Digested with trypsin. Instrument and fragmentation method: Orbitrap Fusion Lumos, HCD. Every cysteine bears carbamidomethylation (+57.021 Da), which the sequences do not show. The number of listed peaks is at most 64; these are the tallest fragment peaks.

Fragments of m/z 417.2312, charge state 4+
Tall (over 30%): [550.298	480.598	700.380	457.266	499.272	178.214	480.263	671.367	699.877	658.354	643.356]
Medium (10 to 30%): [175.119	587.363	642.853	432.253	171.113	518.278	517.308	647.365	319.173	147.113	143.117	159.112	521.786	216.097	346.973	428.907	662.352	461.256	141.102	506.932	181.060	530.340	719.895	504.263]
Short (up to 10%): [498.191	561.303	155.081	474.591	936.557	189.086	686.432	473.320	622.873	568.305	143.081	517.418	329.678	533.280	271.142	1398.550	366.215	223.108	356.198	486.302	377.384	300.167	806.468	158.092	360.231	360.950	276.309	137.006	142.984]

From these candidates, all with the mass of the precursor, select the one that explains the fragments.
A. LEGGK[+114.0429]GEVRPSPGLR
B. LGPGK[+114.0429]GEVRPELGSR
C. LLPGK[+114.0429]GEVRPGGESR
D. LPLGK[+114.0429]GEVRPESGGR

Choice B, LGPGK[+114.0429]GEVRPELGSR.

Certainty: 99%
Annotated peaks:
175.119: y1 +R
319.173: y3 +GS
432.253: y4 +L
561.303: y5 +E
658.354: y6 +P
329.678: y6^2
457.266: y8^2 +VR
521.786: y9^2 +E
550.298: y10^2 +G
671.367: y11^2 +K[+114.0429]
699.877: y12^2 +G
499.272: y13^3 +P
518.278: y14^3 +G
171.113: b2 +LG
158.092: y1-NH3
143.117: a2
155.081: internal GP
300.167: internal GK[+114.0429]
700.380: y12^2 isotope